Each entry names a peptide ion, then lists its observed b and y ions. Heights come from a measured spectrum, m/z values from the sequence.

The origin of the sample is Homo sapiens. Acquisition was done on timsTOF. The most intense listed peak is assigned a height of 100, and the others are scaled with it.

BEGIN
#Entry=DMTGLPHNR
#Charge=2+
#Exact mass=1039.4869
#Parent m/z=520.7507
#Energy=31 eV
| m/z | Abundance | ion |
| --- | --- | --- |
| 289.16 | 17 | y2 |
| 348.12 | 13 | b3 |
| 405.14 | 13 | b4 |
| 426.22 | 25 | y3 |
| 523.27 | 100 | y4 |
| 636.36 | 9 | y5 |
| 693.38 | 33 | y6 |
| 794.43 | 22 | y7 |
END

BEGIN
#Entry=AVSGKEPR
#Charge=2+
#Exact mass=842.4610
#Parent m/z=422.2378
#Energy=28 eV
| m/z | Abundance | ion |
| --- | --- | --- |
| 272.17 | 39 | y2 |
| 401.21 | 38 | y3 |
| 529.31 | 46 | y4 |
| 572.30 | 22 | b6 |
| 586.33 | 44 | y5 |
| 673.36 | 100 | y6 |
| 772.43 | 35 | y7 |
END

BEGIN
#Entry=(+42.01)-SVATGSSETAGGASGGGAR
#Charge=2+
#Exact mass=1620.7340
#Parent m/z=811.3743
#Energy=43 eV
| m/z | Abundance | ion |
| --- | --- | --- |
| 300.16 | 69 | b3 |
| 401.20 | 17 | b4 |
| 417.22 | 63 | y5 |
| 458.22 | 55 | b5 |
| 504.25 | 81 | y6 |
| 545.26 | 60 | b6 |
| 575.29 | 45 | y7 |
| 632.31 | 23 | y8 |
| 689.33 | 100 | y9 |
| 760.37 | 22 | y10 |
| 861.42 | 64 | y11 |
| 933.42 | 48 | b10 |
| 990.46 | 49 | y12 |
| 1077.49 | 21 | y13 |
| 1164.52 | 29 | y14 |
| 1221.55 | 10 | y15 |
END

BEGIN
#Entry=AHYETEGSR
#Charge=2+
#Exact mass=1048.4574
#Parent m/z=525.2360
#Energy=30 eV
| m/z | Abundance | ion |
| --- | --- | --- |
| 209.10 | 76 | b2 |
| 372.17 | 51 | b3 |
| 501.21 | 89 | b4 |
| 549.26 | 89 | y5 |
| 678.31 | 36 | y6 |
| 841.37 | 100 | y7 |
| 978.43 | 91 | y8 |
END

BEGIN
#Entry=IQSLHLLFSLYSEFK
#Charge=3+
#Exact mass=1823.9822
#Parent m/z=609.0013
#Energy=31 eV
| m/z | Abundance | ion |
| --- | --- | --- |
| 437.22 | 55 | y7^2+ |
| 510.26 | 31 | y4 |
| 579.32 | 44 | b5 |
| 673.32 | 24 | y5 |
| 692.41 | 76 | b6 |
| 748.91 | 81 | y12^2+ |
| 792.43 | 82 | y13^2+ |
| 805.49 | 100 | b7 |
| 856.46 | 92 | y14^2+ |
| 873.44 | 29 | y7 |
| 1020.50 | 44 | y8 |
END

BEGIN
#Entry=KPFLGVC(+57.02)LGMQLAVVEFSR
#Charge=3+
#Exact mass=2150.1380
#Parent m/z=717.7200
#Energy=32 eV
| m/z | Abundance | ion |
| --- | --- | --- |
| 319.17 | 49 | y5^2+ |
| 409.22 | 47 | y3 |
| 486.31 | 86 | b4 |
| 538.26 | 51 | y4 |
| 543.33 | 72 | b5 |
| 552.29 | 48 | b10^2+ |
| 616.32 | 53 | b11^2+ |
| 637.33 | 53 | y5 |
| 642.40 | 69 | b6 |
| 672.86 | 67 | b12^2+ |
| 708.38 | 75 | b13^2+ |
| 736.40 | 69 | y6 |
| 807.44 | 46 | y7 |
| 807.45 | 100 | b15^2+ |
| 915.51 | 41 | b8 |
| 920.52 | 69 | y8 |
| 972.53 | 82 | b9 |
| 1048.58 | 44 | y9 |
END

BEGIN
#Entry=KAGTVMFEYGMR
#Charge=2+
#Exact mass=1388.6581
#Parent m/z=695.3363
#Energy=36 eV
| m/z | Abundance | ion |
| --- | --- | --- |
| 358.21 | 69 | b4 |
| 588.32 | 55 | b6 |
| 655.29 | 94 | y5 |
| 802.36 | 64 | y6 |
| 864.43 | 49 | b8 |
| 933.40 | 100 | y7 |
| 1084.51 | 40 | b10 |
| 1190.53 | 36 | y10 |
| 1261.57 | 21 | y11 |
END

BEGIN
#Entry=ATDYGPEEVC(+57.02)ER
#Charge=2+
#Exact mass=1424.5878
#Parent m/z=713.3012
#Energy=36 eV
| m/z | Abundance | ion |
| --- | --- | --- |
| 288.12 | 86 | b3 |
| 464.19 | 48 | y3 |
| 508.20 | 100 | b5 |
| 563.26 | 35 | y4 |
| 692.30 | 91 | y5 |
| 821.35 | 19 | y6 |
| 918.40 | 69 | y7 |
| 962.41 | 56 | b9 |
| 975.42 | 73 | y8 |
| 1138.48 | 48 | y9 |
| 1253.51 | 8 | y10 |
END